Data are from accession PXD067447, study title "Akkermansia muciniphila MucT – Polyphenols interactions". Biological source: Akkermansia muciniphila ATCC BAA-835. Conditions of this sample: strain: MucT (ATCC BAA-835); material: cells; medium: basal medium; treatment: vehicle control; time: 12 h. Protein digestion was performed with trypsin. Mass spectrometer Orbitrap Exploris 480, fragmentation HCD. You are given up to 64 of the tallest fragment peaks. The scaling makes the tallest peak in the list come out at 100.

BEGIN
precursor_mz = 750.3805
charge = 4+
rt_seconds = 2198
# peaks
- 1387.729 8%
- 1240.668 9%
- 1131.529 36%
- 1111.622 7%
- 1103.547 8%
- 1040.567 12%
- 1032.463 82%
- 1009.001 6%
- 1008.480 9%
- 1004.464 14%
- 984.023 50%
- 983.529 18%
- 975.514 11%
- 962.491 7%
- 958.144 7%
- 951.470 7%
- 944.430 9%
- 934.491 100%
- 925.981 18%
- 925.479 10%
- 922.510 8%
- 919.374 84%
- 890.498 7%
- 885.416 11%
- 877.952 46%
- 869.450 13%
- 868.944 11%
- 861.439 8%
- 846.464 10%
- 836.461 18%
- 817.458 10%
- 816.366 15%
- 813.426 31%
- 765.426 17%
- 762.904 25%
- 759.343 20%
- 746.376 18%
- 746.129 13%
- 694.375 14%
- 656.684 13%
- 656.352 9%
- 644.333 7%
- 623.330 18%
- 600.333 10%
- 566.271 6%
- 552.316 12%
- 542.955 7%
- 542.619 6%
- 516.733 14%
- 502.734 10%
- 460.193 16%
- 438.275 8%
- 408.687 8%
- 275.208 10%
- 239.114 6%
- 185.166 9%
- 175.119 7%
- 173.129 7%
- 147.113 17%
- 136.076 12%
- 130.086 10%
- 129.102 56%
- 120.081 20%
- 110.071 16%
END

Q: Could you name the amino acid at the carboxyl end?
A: Lysine [K].

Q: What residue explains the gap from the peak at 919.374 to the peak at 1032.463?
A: Spacing 113.089 -> leucine or isoleucine (L/I), residue mass 113.084.

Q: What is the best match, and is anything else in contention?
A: NMRLEDGCLVLETHFEKFANVNYKK
ID confidence: secure, 99%

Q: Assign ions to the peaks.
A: 110.071 is immonium H, 120.081 is immonium F, 129.102 is y1-H2O, 130.086 is y1-NH3, 136.076 is immonium Y, 147.113 is y1, 239.114 is internal TH, 275.208 is y2, 408.687 is b7++, 438.275 is y3, 460.193 is b8++, 516.733 is b9++, 542.619 is y13+++, 542.955 is y13+++ iso1, 552.316 is y4, 566.271 is b10++, 623.330 is y15+++, 656.352 is y16+++, 656.684 is y16+++ iso1, 694.375 is y11++, 746.129 is precursor-NH3++++, 746.376 is precursor-NH3++++ iso1, 759.343 is b6, 762.904 is y12++, 765.426 is y6, 813.426 is y13++, 816.366 is b7, 836.461 is y7, 868.944 is y14-H2O++, 869.450 is y14-H2O++ iso1, 877.952 is y14++, 919.374 is b8, 925.479 is y15-H2O++, 925.981 is y15-NH3++, 934.491 is y15++, 944.430 is b16++, 951.470 is b24+++, 975.514 is y16-NH3++, 983.529 is y8, 984.023 is y16++, 1004.464 is a9, 1008.480 is b17++, 1032.463 is b9, 1040.567 is y17++, 1111.622 is y9, 1131.529 is b10, 1240.668 is y10, 1387.729 is y11

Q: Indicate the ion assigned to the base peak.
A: You are looking at y15++ at m/z 934.491, which corresponds to the last 15 residues (LETHFEKFANVNYKK), charge 2+.

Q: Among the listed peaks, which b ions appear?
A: b6, b7, b8, b9, b10, b16, b17 and b24.

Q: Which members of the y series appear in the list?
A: y1, y2, y3, y4, y6, y7, y8, y9, y10, y11, y12, y13, y14, y15, y16 and y17.

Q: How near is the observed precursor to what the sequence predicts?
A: Error in ppm: +2.9 (calculated m/z 750.3783).